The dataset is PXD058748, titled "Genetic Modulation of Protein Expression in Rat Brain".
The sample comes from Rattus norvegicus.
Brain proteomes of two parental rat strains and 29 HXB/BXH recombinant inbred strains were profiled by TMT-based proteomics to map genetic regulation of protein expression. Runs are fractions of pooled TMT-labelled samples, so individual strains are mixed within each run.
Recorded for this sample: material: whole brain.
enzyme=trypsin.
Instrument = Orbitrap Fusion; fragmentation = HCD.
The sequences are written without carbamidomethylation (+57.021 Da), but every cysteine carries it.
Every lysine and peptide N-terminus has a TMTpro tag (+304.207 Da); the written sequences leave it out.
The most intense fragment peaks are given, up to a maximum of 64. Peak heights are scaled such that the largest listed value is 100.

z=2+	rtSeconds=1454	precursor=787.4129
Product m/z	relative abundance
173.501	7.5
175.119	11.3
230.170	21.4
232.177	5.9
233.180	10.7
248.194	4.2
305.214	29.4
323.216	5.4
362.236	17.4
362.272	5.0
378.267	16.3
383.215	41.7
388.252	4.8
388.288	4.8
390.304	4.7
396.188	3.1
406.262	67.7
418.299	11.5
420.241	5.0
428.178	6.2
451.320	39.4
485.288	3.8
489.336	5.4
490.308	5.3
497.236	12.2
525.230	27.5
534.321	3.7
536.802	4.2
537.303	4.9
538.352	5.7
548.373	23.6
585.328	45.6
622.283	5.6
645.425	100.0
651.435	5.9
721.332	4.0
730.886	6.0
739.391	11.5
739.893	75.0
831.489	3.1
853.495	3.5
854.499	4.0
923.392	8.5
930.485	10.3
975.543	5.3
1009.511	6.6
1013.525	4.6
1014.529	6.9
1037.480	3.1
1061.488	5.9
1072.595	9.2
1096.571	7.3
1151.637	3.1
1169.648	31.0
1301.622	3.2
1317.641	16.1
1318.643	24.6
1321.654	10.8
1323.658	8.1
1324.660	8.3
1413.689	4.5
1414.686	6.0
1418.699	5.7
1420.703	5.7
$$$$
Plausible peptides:
1. DGEDSDLSK (prob. 0.90)
Modifications: only the fixed ones
Theoretical neutral mass: 1572.8128 Da
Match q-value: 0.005
Protein: MICAL-like protein 1 (Micall1, D3ZQL6)
Protein positions: 248-256
Neutral mass: 1572.811 Da
Residues the ladder does not order: G2-D4, S5-D6
Matched peaks: 451.320 [y1]; 305.214 [whole tag]; 923.392 [b6]; 651.435 [y3]; 538.352 [y2]; 420.241 [b1]; 721.332 [b4]; 853.495 [y5]
Probable co-eluting peptide: TPPGSGEPPK/2 at m/z 787.95, with 548.373 [y2]; 645.425 [y3]; 831.489 [y5]; 930.485 [b7]; 975.543 [y7]; 1072.595 [y8]; 1169.648 [y9]